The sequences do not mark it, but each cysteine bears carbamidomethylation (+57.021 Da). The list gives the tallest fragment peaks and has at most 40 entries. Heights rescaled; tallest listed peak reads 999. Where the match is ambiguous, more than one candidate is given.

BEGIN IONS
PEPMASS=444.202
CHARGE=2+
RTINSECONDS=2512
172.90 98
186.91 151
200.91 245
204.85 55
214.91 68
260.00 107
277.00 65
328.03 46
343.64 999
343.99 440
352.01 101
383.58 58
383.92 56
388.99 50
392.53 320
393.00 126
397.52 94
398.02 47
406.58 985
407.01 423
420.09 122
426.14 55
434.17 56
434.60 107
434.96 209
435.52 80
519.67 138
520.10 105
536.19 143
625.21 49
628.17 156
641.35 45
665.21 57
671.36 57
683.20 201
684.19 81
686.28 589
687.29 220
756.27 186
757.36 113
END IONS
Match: MKEFFEG (confidence 99%)
Mods: none
Monoisotopic mass: 886.3895 Da
Intensity explained: 36%
Backbone bonds with an ion: 6 of 6
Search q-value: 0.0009
Neutral mass: 886.389 Da
Order not shown by the fragments: none
Matched peaks:
204.85 y2
352.01 y3
628.17 y5
756.27 y6
260.00 b2
388.99 b3
536.19 b4
683.20 b5
406.58 b6 2+
186.91 y2-H2O
665.21 b5-H2O
434.96 p-H2O 2+
684.19 b5 13C
757.36 y6 13C

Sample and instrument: Material from Rhizobium cf. leguminosarum was analysed. Conditions of this sample: material: whole cell lysate; treatment: sulfoquinovose. Enzyme used for proteolysis: trypsin. The spectra come from LTQ Orbitrap Elite, and fragmentation was by CID. Expect fragment mass errors of up to 0.5 m/z.